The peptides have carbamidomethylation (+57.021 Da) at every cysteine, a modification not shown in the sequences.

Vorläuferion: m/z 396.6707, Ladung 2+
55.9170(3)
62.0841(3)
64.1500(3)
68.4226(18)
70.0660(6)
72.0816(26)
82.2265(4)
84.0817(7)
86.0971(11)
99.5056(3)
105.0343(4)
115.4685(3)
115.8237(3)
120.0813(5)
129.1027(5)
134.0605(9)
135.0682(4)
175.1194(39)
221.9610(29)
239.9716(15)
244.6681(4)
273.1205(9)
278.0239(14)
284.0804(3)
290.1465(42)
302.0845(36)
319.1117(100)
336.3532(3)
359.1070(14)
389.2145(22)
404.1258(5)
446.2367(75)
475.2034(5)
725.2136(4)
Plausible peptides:
1. DCAGVDR [0.90]
Mods: only the fixed ones | Molecular formula: C29H49N11O13S | Monoisotopic mass: 791.3232 Da | Precursor mass error: +4.6 ppm | Share of listed intensity explained: 59% | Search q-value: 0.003 | Protein: adenylate cyclase (C3747_12g313, A0A2V2XEI8) | Location: 674-680 | Protein's organism: Trypanosoma cruzi | Observed mass: 791.327 Da | Residues whose order the peaks leave open: D1-A3
Peak annotations: 319.1117 is a3, 446.2367 is y4, 290.1465 is y2, 175.1194 is y1, 72.0816 is imm(V), 389.2145 is y3, 273.1205 is y2-NH3, 404.1258 is b4

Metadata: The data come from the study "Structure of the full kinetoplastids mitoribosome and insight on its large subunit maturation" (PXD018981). Organisms in this study: Leishmania tarentolae and Trypanosoma cruzi cruzi. Proteins were subjected to digestion with trypsin. Acquisition instrument: Q Exactive.